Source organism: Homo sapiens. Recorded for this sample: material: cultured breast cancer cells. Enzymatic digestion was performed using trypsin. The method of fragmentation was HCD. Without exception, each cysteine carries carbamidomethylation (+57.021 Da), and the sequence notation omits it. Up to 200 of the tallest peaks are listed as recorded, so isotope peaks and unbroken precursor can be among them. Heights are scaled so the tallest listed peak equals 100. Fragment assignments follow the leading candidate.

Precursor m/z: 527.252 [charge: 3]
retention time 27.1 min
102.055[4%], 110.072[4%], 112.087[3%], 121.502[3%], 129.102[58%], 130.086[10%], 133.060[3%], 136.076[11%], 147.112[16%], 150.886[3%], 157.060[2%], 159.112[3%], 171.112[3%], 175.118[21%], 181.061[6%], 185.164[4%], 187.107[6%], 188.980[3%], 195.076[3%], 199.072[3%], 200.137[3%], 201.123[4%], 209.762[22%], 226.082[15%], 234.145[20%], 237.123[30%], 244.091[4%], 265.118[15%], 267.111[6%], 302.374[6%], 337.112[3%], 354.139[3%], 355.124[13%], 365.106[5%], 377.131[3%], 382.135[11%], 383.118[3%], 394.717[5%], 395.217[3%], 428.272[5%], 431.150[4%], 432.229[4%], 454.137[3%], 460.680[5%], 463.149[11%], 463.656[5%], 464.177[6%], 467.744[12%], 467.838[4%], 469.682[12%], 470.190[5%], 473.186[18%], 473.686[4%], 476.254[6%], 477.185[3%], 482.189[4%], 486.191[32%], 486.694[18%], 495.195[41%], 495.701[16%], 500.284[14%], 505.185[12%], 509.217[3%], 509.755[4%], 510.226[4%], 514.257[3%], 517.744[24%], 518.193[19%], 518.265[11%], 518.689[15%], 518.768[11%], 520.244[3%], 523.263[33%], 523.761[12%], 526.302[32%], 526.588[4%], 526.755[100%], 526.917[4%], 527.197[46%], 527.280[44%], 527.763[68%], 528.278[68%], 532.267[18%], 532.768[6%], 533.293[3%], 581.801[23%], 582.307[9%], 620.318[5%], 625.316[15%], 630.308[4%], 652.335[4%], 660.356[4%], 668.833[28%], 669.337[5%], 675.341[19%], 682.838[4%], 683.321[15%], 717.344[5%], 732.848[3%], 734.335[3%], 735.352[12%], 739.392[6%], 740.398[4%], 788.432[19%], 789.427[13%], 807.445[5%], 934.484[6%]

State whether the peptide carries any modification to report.
No, none.

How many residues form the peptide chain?
Residue count: 15.

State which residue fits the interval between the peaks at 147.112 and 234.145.
Difference 87.033, in line with serine (S) (residue mass 87.032).

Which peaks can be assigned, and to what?
y1 (147.11), y2 (234.15), y5 (533.29), y7 (735.35), y8²⁺ (432.23), y9 (934.48), y9²⁺ (467.74), y10²⁺ (532.27), y11²⁺ (581.80), y12²⁺ (625.32), y13²⁺ (668.83), b2 (244.09), y1-H2O (129.10), y1-NH3 (130.09), y7-H2O (717.34), y10-H2O²⁺ (523.26), b2-H2O (226.08), a1 (102.06), y10-H2O²⁺+i (523.76), y10²⁺+i (532.77), y11²⁺+i (582.31), y13²⁺+i (669.34)

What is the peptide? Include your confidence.
* ENSSVEAKDSGLESK 99%

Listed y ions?
y1, y2, y5, y7, y8, y9, y10, y11, y12 and y13.

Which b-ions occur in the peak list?
b2.

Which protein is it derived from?
Cyclin-dependent kinase 12 (CDK12, Q9NYV4), residues 431 to 445.

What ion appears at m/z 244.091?
At m/z 244.091: b2, corresponding to the first 2 residues (EN), charge 1+.